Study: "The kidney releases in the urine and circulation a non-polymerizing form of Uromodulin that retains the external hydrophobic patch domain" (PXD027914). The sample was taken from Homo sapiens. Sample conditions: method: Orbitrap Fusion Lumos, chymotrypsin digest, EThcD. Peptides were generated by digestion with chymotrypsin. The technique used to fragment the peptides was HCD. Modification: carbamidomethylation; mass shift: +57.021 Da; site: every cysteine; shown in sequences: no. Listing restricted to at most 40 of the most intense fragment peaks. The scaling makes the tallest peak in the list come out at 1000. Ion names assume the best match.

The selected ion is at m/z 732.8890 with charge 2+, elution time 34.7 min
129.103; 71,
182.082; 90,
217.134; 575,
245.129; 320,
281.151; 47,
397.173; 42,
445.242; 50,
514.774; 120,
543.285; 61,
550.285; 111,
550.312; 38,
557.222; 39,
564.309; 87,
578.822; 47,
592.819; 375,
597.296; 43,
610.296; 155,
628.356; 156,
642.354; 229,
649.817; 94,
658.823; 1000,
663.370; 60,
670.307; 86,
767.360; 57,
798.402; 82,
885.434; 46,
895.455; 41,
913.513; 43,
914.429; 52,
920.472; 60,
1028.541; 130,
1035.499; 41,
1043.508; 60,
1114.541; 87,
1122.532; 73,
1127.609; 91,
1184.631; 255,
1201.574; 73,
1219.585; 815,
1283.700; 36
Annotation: 592.819 = b11++, 1184.631 = b11, 642.354 = b12++, 1028.541 = b9, 514.774 = b9++, 1127.609 = b10, 182.082 = y1, 564.309 = b10++, 281.151 = y2, 913.513 = b8, 1283.700 = b12
Possible sequences:
  KISRVEAEDVGVY (0.90)
Molecular formula: C64H105N17O22
Error: +1.0 ppm
Backbone bonds with an ion: 5 of 12
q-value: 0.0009
Precursor neutral mass: 1463.763 Da
Stretches of unproven order: K1-E8